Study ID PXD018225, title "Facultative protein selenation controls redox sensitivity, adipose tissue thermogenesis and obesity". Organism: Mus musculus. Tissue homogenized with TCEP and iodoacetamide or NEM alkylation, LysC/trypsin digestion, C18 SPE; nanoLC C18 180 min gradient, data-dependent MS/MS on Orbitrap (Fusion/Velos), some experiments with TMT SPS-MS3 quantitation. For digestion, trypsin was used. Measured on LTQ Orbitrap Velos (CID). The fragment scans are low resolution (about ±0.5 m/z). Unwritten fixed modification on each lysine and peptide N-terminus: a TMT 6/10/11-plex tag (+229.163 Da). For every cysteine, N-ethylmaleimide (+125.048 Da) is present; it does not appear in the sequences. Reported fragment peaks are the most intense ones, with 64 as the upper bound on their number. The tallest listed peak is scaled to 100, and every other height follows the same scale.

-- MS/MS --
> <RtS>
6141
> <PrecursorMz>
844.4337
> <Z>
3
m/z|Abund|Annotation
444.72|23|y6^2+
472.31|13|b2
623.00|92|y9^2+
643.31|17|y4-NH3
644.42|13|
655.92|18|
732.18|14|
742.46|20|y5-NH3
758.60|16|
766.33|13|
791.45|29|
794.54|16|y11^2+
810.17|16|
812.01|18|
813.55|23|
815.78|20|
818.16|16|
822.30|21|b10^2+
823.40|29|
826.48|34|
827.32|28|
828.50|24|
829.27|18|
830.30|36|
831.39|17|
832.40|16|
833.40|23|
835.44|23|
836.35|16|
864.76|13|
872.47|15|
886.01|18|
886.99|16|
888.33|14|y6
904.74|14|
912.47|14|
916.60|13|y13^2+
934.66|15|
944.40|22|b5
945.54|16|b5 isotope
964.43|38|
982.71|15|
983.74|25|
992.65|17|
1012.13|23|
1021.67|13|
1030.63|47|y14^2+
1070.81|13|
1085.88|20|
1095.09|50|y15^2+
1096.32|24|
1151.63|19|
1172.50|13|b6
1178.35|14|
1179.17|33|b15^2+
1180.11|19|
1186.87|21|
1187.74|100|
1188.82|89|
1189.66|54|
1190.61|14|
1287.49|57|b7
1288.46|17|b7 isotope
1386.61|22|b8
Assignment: IECMLCDVQEEVAGKR (very high)
Precursor error: +6.2 ppm
Backbone bonds with an ion: 9 of 15
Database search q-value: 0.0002
Species: Mus musculus
Precursor neutral mass: 2530.279 Da
Residues whose order the peaks leave open: M4-L5, Q9-E10, E11-K15